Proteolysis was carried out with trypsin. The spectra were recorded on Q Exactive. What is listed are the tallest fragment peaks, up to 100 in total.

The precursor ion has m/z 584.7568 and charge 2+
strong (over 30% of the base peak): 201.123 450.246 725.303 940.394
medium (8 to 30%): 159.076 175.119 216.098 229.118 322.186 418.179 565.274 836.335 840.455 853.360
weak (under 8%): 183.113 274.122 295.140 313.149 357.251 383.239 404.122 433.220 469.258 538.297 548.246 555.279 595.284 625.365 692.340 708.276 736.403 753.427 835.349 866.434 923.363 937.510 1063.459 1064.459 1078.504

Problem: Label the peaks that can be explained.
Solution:
y1: 175.12
a2: 201.12
int(SQ): 216.10
b2: 229.12
y2: 322.19
int(QC(cam)D): 404.12
y6-H2O²⁺: 418.18
y3-NH3: 433.22
y3: 450.25
y4-NH3: 548.25
y4: 565.27
y5-NH3: 708.28
y5: 725.30
y6-H2O: 835.35
y6-NH3: 836.34
y6: 853.36
y7-NH3: 923.36
y7: 940.39

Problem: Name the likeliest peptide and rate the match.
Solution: DLSQC(cam)DQFR, confident, 99%

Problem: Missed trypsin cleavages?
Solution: None were missed.